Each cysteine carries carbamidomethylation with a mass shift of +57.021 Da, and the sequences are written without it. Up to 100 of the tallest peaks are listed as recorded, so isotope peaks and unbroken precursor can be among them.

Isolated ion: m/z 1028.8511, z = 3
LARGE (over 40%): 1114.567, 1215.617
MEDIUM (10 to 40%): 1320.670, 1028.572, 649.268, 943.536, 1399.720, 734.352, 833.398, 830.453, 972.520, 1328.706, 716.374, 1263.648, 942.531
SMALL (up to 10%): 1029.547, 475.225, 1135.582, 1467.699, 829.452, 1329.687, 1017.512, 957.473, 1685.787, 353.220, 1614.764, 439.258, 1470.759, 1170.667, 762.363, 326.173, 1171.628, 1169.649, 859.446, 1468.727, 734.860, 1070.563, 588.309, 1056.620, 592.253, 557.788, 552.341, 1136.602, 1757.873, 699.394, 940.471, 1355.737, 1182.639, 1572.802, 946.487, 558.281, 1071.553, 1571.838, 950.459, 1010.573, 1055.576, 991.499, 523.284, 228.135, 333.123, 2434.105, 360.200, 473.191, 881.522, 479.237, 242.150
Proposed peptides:
1. IPDLLFCLYQGM(+15.99)FAAITPALAIGACADR (0.99)
Mods: oxidation on M12
Formula: C139H218N34O39S3
Mass error: +1.0 ppm
Share of listed intensity explained: 61%
Backbone bonds with an ion: 21 of 27
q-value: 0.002
Taxon: Sordaria macrospora
Neutral mass: 3083.531 Da
Annotated peaks: 592.25 = y5, 649.27 = y6, 762.36 = y7, 833.40 = y8, 946.49 = y9, 1017.51 = y10, 1114.57 = y11, 557.79 = y11++, 1215.62 = y12, 1328.71 = y13, 1399.72 = y14, 1470.76 = y15, 326.17 = b3, 439.26 = b4, 552.34 = b5, 699.39 = b6, 859.45 = b7, 972.52 = b8, 1135.58 = b9, 1263.65 = b10, 1320.67 = b11, 1467.70 = b12, 1614.76 = b13, 1685.79 = b14, 242.15 = AIG internal, 333.12 = QGM(+15.99) internal, 353.22 = PALA internal

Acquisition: Organism of origin: Sordaria macrospora. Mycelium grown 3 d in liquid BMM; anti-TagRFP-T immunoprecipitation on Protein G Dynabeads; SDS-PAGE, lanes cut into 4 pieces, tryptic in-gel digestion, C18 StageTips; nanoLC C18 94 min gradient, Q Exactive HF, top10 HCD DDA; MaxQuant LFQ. Sample conditions: material: mycelium; medium: biomalt maize medium (BMM), liquid; time: 3 days growth; extract: anti-TagRFP-T pulldown, in-gel tryptic digest. Peptides were generated by digestion with trypsin. Analysis was carried out on Q Exactive HF. Processing: isotope clusters collapsed and converted to charge 1; other peaks left as measured.